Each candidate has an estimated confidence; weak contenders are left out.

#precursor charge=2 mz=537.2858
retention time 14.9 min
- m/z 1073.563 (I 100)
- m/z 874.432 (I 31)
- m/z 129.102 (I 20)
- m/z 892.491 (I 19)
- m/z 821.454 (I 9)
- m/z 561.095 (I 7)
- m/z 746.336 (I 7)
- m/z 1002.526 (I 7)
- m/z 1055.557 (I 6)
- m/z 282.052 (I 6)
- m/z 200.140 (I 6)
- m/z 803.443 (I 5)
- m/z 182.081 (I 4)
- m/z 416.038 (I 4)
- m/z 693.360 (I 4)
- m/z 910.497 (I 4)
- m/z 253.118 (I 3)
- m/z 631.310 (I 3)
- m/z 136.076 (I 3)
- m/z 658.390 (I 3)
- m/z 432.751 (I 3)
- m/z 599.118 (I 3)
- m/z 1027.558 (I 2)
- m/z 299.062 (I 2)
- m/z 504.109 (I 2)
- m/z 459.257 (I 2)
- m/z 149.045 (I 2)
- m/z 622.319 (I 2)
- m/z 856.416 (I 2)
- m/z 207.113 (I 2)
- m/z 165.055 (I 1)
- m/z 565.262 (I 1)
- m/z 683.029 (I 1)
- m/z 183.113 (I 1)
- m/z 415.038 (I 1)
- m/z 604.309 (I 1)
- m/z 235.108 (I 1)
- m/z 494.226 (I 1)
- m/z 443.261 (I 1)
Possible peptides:
1. AKKDSKYAY - 99%
Modified residues: none | Error: +1.6 ppm | Protein match: DNA-directed RNA polymerase II subunit RPB2 (POLR2B, P30876) | Position in protein: 209-217 | Species: Homo sapiens
Interpreted peaks: Imm-Y at 136.076 | y1 at 182.081 | b2-NH3 at 183.113 | b2 at 200.140 | y2-H2O at 235.108 | y2 at 253.118 | b4 at 443.261 | KKDS internal at 459.257 | DSKY internal at 494.226 | y5 at 631.310 | b6 at 658.390 | y6 at 746.336 | b7-H2O at 803.443 | b7 at 821.454 | y7-H2O at 856.416 | y7 at 874.432 | b8 at 892.491 | y8 at 1002.526 | precursor at 1073.563

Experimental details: Organism(s): Homo sapiens. The sample: material: primary tumor tissue (colon); clinical group: colorectal adenocarcinoma; extract: HLA class I peptides (W6/32 immunoprecipitation). The workflow contained no protease digestion step. Measurements were performed with Orbitrap Ascend as the instrument.